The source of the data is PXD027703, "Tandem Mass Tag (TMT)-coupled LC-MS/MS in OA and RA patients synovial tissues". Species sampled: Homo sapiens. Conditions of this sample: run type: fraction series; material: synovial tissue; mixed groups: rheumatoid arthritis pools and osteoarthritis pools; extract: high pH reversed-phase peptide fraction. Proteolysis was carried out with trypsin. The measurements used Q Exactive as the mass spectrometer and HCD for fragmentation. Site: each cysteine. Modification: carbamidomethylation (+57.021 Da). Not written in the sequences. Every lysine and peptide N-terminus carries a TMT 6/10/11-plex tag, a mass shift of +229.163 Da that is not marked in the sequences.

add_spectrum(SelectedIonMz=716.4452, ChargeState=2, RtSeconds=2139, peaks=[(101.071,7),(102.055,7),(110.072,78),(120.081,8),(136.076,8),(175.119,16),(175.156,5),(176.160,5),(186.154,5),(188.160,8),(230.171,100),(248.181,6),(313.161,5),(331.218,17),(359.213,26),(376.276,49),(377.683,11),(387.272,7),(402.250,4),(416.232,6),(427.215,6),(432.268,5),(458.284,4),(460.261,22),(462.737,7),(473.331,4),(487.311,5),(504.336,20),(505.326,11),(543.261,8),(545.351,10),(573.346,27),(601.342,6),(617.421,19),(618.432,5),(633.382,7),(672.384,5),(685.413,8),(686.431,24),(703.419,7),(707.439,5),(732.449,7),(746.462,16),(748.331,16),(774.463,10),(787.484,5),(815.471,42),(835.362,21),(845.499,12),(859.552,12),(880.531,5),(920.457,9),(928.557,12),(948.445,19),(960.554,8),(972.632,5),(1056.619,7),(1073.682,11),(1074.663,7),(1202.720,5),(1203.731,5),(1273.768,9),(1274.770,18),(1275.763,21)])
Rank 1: ETLLEIQK - 99%
PTMs: only the fixed ones
Molecular formula: C59[13C]8H116N12[15N]2O19
Theoretical neutral mass: 1430.8750 Da
Explained intensity: 52%
Backbone bonds with an ion: 7 of 7
Ions assigned: 101.071 (imm. Q); 102.055 (imm. E); 230.171 (intact tag); 331.218 (a1); 359.213 (b1); 376.276 (y1); 432.268 (a2); 460.261 (b2); 487.311 (y2-NH3); 504.336 (y2); 545.351 (a3); 573.346 (b3); 617.421 (y3); 686.431 (b4); 707.439 (p-H2O 2+); 746.462 (y4); 787.484 (a5); 815.471 (b5); 859.552 (y5); 928.557 (b6); 972.632 (y6); 1056.619 (b7); 1073.682 (y7)